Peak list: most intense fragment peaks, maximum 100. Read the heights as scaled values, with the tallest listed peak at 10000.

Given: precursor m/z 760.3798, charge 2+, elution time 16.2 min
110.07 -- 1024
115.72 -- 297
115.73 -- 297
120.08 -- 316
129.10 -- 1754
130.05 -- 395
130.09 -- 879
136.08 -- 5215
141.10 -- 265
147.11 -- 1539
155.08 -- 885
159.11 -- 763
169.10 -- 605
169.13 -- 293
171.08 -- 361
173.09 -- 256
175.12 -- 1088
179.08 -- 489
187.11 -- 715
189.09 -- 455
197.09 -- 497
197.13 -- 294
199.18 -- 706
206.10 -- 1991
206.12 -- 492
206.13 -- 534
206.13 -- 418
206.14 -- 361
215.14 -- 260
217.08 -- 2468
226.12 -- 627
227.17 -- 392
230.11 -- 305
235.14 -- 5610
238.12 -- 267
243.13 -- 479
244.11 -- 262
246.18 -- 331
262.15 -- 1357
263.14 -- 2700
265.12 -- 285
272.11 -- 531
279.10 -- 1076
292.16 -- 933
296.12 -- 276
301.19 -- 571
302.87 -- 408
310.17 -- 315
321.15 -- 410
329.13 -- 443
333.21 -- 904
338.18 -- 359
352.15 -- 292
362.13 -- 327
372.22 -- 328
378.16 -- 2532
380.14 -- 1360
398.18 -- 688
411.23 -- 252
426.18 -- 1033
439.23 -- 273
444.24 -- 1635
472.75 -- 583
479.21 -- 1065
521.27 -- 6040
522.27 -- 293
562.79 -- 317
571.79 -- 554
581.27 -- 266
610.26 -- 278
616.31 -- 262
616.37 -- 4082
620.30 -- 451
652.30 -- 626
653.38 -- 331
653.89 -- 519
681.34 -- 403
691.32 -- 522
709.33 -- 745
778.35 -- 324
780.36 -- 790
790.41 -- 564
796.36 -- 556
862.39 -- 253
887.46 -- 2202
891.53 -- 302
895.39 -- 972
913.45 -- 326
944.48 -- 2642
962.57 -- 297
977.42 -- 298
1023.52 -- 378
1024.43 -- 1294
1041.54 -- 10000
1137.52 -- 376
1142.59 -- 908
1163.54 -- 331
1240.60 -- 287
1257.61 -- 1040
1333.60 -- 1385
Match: VYDTPGPC[Propionamide]PSVSVK
Estimated probability: 90%
PTMs: propionamide on C8 | Monoisotopic mass: 1518.7388 Da | Precursor mass error: +4.1 ppm | Cleavages seen: 10 of 13 | Precursor neutral mass: 1518.745 Da | Residues whose order the peaks leave open: V1-Y2, P9-V11
Fragment assignments: 129.10 (y1-H2O), 130.09 (y1-NH3), 136.08 (immonium Y), 147.11 (y1), 155.08 (int(PG)), 159.11 (int(SV-CO)), 169.10 (int(SV-H2O)), 187.11 (int(SV)), 189.09 (int(DT-CO)), 217.08 (int(DT)), 235.14 (a2), 244.11 (int(PC[Propionamide]-CO)), 246.18 (y2), 263.14 (b2), 272.11 (int(PC[Propionamide])), 279.10 (int(YD)), 329.13 (int(GPC[Propionamide])), 333.21 (y3), 362.13 (int(YDT-H2O)), 378.16 (b3), 380.14 (int(YDT)), 426.18 (int(PGPC[Propionamide])), 444.24 (y8^2+), 472.75 (y9^2+), 479.21 (b4), 521.27 (y10^2+), 562.79 (y11-H2O^2+), 571.79 (y11^2+), 610.26 (int(PGPC[Propionamide]PS)), 616.37 (y6), 620.30 (y12-H2O^2+), 790.41 (y7), 887.46 (y8), 944.48 (y9), 1023.52 (y10-H2O), 1041.54 (y10), 1142.59 (y11), 1257.61 (y12)

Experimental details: Sample from Mus musculus. The enzyme used for digestion was trypsin. Fragment spectra were generated by HCD and measured on Q Exactive.